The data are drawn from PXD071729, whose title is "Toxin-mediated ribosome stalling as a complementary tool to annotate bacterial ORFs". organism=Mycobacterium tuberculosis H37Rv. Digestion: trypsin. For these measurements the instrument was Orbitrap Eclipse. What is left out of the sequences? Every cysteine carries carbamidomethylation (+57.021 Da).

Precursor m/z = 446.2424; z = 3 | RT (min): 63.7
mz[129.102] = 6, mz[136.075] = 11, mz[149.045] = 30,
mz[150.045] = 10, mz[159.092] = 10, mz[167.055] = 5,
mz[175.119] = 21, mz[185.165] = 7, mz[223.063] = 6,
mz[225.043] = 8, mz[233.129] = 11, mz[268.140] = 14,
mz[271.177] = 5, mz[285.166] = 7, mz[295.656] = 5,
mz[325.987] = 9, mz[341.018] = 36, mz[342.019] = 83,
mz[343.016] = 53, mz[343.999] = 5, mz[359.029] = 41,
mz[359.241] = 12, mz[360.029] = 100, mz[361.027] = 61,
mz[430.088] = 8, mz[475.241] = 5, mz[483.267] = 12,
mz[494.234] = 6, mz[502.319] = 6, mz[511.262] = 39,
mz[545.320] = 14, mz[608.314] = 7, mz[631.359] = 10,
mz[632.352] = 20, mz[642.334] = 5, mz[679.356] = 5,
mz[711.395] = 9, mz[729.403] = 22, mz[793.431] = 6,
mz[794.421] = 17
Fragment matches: y(1) +R (175.12); y(3) +AL (359.24); y(4) +W (545.32); y(5) +S (632.35); y(6) +P (729.40); b(2) +QR (285.17); b(4) +PE (511.26); b(5) +P (608.31); y(2)-NH3 (271.18); y(6)-H2O (711.40); b(2)-NH3 (268.14); b(4)-NH3 (494.23); b(5)-H2O^2 (295.66); a(4) (483.27); immonium W (159.09)
Interpretation: QRPEPPSWALR [99%]
PTMs: none; Calculated mass: 1335.7048 Da; Precursor error: +0.5 ppm; Explained intensity: 27%; Bonds covered: 7 of 10; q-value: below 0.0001; Protein match: Uncharacterized protein Rv1322 (Rv1322, P9WM27); Residues: 11-21; Neutral mass: 1335.705 Da; Order taken from the database: Q1-R2, P3-E4, A9-L10